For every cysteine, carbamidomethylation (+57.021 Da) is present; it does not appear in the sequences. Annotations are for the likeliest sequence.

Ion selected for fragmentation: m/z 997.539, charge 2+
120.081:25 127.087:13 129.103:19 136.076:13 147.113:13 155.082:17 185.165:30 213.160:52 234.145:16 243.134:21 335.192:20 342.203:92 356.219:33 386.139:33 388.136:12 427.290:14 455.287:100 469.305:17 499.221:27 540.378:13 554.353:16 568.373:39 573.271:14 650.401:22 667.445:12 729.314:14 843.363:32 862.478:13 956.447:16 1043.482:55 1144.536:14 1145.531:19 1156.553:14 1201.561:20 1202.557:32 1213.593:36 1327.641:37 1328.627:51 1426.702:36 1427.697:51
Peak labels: 129.103 -> y1-H2O; 136.076 -> imm Y; 147.113 -> y1; 185.165 -> a2; 213.160 -> b2; 234.145 -> y2; 243.134 -> internal LE; 335.192 -> y3; 342.203 -> b3; 356.219 -> internal LEL; 427.290 -> a4; 455.287 -> b4; 469.305 -> internal LELI; 540.378 -> a5; 568.373 -> b5; 667.445 -> b6; 729.314 -> y6; 843.363 -> y7; 956.447 -> y8; 1043.482 -> y9; 1156.553 -> y10; 1213.593 -> y11; 1327.641 -> y12; 1426.702 -> y13; 1427.697 -> y13 iso1
Best candidate: VLELIVNGISINCAYTSK
Est. probability: 0.99
Other contenders: none close
Modified residues: only the fixed ones | Elemental formula: C88H148N22O28S | Explained intensity: 71% | Cleavages seen: 14 of 17 | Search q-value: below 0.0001 | Organism: Mus musculus | Observed mass: 1993.063 Da | Residues whose order the peaks leave open: V1-L2, C13-Y15

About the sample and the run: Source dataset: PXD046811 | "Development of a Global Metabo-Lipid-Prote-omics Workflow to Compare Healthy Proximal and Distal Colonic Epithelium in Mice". The biological material was derived from Mus musculus. Experimental condition: genotype: wild type; health: healthy. Digestion: trypsin. Which instrument and fragmentation? Q Exactive HF-X and HCD.